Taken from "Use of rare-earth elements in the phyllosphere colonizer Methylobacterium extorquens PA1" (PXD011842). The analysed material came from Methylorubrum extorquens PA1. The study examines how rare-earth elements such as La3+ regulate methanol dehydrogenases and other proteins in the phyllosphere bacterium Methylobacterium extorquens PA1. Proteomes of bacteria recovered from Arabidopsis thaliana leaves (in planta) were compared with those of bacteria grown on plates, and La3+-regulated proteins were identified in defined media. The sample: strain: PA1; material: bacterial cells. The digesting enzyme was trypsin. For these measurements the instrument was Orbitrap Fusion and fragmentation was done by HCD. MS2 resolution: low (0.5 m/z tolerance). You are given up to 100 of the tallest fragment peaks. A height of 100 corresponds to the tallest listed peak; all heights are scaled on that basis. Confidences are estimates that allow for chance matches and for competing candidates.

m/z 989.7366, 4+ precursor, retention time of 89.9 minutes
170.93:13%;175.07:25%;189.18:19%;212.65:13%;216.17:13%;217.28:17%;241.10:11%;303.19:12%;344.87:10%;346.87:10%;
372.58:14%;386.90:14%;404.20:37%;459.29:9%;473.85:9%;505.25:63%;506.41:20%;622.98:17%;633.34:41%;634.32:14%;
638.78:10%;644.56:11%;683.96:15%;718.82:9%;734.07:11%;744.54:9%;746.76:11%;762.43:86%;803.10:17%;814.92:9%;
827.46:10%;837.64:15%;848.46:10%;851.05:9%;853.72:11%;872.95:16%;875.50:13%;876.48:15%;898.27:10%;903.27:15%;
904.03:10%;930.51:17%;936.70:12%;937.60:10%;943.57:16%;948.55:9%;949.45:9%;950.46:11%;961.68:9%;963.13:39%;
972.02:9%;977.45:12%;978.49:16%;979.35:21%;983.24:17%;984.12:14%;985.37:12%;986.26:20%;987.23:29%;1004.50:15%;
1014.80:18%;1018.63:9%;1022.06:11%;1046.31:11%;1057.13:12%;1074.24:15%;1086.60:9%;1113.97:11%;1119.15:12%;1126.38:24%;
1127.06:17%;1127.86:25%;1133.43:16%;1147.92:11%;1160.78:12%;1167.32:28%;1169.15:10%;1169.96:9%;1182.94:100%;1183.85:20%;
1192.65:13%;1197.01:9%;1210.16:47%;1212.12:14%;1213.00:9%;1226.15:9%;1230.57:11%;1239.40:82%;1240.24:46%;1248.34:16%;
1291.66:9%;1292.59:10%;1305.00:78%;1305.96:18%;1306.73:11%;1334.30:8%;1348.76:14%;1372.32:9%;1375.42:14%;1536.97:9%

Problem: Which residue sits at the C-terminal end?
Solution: Arginine, symbol R.

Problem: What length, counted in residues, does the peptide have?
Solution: Number of residues: 34.

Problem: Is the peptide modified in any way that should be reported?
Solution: Negative.

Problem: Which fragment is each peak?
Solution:
175.07  y1
303.19  y2
404.20  y3
505.25  y4
633.34  y5
762.43  y6
875.50  y7
1004.50  y8
459.29  b4
978.49  b8
848.46  b15^2
1182.94  b21^2
1239.40  b22^2
1305.00  b23^2
189.18  a2
950.46  a8
506.41  y4 iso1
634.32  y5 iso1

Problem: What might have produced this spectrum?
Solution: SEIETVYRPDGGPFFDRNGLLLMSQEELEQTTQR (0.99)

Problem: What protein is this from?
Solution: Hopanoid biosynthesis-associated RND transporter HpnN (BK022_15480, A0A1S1P2Q0), residues 97 to 130 (not unique: other genes encoding it, 1).

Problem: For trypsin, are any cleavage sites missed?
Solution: No cut occurred after R17, so the count is 1.